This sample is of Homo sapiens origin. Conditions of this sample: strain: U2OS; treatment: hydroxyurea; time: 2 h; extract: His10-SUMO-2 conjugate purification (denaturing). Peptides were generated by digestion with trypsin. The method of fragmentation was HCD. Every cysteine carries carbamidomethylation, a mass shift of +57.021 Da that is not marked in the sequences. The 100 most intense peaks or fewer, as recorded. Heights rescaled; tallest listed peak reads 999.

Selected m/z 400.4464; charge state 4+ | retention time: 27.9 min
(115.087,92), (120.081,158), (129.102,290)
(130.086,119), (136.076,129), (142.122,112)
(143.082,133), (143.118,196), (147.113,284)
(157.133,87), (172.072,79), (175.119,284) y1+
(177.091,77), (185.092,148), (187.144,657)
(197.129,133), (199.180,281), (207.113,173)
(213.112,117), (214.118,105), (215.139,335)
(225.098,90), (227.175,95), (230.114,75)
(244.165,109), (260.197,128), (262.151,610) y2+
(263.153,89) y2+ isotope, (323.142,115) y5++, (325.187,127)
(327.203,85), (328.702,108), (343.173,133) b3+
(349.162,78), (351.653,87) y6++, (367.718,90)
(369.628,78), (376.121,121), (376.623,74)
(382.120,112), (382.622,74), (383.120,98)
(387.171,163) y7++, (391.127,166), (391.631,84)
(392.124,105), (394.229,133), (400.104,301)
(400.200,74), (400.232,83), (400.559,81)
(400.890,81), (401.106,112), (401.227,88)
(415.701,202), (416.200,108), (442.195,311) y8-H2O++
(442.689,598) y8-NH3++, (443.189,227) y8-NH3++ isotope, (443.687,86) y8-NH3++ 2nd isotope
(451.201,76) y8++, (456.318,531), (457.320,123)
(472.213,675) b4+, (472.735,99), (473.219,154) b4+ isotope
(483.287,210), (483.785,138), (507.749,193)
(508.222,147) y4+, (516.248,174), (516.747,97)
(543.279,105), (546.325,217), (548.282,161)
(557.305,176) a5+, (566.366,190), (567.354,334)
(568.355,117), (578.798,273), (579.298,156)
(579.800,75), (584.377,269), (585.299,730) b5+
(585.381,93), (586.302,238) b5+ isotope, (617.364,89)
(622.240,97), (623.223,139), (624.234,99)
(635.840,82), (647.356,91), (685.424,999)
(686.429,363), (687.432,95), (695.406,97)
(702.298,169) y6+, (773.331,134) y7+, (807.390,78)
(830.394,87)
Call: RDAELIQAGHMDSR - 99%
Calculated monoisotopic mass: 1597.7631 Da